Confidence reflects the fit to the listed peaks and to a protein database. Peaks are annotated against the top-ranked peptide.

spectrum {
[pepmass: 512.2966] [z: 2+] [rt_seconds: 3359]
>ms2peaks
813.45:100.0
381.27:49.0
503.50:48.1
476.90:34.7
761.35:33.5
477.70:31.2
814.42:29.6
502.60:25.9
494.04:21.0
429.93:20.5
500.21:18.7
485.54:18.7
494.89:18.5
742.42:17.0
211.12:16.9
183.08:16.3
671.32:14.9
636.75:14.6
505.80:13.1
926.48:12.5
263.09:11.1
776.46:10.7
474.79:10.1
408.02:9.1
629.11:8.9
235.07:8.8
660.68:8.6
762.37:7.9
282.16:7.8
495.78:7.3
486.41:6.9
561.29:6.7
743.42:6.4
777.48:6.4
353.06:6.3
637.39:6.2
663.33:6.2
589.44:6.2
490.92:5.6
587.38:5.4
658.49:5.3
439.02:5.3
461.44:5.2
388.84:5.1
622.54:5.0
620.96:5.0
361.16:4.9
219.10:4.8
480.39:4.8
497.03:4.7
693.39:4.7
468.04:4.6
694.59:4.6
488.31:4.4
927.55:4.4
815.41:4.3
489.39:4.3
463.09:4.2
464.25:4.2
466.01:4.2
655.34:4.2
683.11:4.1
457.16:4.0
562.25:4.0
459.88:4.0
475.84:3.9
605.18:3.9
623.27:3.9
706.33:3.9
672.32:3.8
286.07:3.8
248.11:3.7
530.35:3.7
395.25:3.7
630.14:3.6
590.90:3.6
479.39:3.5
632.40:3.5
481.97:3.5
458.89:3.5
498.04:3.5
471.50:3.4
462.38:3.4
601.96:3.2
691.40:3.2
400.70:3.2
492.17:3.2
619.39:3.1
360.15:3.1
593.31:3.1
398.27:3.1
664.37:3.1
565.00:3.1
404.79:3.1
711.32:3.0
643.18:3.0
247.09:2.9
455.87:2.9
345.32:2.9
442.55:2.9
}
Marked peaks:
- 183.08: a_2
- 211.12: b_2
- 248.11: y_2
- 282.16: b_3
- 395.25: y_3
- 503.50: prec-18^2
- 671.32: y_5
- 672.32: y_5+i
- 742.42: y_6
- 743.42: y_6+i
- 776.46: b_7
- 777.48: b_7+i
- 813.45: y_7
- 814.42: y_7+i
- 926.48: y_8
- 927.55: y_8+i
ID: PLAAYLFTK (0.95)
Molecular formula: C51H78N10O12
Intensity explained: 32%
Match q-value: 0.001
Observed mass: 1022.579 Da

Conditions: The digestion used trypsin. The spectra were recorded with CID fragmentation. Fragments were measured at unit resolution, so match them within 0.5 m/z.